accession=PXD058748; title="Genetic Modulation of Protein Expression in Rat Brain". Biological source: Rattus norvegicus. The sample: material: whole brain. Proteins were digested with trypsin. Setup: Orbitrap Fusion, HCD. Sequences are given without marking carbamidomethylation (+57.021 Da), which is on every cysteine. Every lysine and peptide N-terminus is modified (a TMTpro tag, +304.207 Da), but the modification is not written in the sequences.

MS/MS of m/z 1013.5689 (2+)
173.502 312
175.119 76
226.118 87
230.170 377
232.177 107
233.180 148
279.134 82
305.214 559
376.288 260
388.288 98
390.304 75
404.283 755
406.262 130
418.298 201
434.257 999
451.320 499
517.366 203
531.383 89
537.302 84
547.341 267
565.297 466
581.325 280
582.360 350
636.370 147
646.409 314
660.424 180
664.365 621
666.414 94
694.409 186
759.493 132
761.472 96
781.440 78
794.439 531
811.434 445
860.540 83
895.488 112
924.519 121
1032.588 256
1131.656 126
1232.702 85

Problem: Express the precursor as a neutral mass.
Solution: Mass (neutral) 2025.123 Da, computed as (m/z − 1.00728) × 2.

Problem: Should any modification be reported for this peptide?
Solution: Nope.

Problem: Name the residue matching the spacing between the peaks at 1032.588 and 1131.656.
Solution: The gap amounts to 99.068; the matching residue is valine (V) at residue mass 99.068.

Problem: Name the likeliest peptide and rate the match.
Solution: VIELTGDVTPDMK
How sure: almost certain, 99%
Other contenders: none

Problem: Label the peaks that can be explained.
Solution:
mz,ion
404.283,b_1+
305.214,whole tag
794.439,y_4+
451.320,y_1+
582.360,y_2+
646.409,b_3+
376.288,a_1+
1032.588,b_7+
517.366,b_2+
759.493,b_4+
1131.656,b_8+
895.488,y_5+
1232.702,b_9+
860.540,b_5+

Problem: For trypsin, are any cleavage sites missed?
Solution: Missed cleavages: none.

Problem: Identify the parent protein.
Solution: Activating signal cointegrator 1 complex subunit 3 (Ascc3, F1LPQ2), residues 1405 to 1417.